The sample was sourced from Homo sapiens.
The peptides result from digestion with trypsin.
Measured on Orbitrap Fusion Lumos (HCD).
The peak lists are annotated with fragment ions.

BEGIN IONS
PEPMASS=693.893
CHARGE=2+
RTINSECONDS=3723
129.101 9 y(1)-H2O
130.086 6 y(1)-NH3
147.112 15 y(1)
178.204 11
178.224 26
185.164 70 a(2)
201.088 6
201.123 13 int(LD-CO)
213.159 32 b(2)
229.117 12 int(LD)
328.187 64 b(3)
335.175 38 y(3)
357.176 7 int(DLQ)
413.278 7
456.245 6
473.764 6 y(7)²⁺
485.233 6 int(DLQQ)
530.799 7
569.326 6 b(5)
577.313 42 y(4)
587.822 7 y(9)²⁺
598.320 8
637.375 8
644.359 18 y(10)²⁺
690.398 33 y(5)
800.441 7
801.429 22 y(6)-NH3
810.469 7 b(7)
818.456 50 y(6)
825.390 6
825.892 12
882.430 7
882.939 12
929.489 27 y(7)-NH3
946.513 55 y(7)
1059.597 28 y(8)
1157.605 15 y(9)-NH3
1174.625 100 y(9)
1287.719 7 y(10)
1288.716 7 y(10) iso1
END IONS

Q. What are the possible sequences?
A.
#1 VLDLQQIK(gg)GMK: 0.99

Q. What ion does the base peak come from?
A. The identity of the m/z 1174.625 peak is y(9): the last 9 residues (DLQQIKGMK), charge 1+.

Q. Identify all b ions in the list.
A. b2, b3, b5 and b7.

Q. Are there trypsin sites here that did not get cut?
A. Zero missed sites.

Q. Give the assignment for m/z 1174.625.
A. It is y(9) at m/z 1174.625: the last 9 residues (DLQQIKGMK), charge 1+.